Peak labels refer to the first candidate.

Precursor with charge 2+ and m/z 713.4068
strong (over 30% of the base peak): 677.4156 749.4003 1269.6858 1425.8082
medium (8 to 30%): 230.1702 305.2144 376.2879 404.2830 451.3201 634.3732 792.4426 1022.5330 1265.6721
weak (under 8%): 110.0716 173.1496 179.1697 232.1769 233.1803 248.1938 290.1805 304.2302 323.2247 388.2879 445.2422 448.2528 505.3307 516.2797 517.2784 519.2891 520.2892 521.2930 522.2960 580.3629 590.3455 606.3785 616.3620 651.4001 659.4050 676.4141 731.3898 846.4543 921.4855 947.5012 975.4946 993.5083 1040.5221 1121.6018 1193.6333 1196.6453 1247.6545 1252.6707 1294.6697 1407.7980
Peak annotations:
mz,ion
305.2144,whole tag
376.2879,a1
404.2830,b1
451.3201,y1
505.3307,b2
580.3629,y2
606.3785,a3
616.3620,b3-H2O
634.3732,b3
659.4050,y3-H2O
677.4156,y3
731.3898,b4-H2O
749.4003,b4
792.4426,y4
846.4543,b5
921.4855,y5
947.5012,a6
975.4946,b6
1022.5330,y6
1425.8082,prec
Plausible peptides:
#1 (+304.21)-VTEDPEK(+304.21) - firm
Modifications: a TMTpro tag on the N-terminus and a TMTpro tag on K7
Elemental formula: C50[13C]14H106N10[15N]4O21
Bonds covered: 6 of 6
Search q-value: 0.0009
From protein: Nicotinate phosphoribosyltransferase (NAPRT, A0A9F2RF24)
Residues: 242-248
Protein's organism: Python bivittatus
Order taken from the database: none

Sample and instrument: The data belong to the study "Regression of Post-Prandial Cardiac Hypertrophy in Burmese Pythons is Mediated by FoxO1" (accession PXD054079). Source species: Python bivittatus. The protease used was trypsin. Instrument used: Q Exactive HF-X. Fragment peaks have been charge-reduced to 1+ wherever their charge could be determined.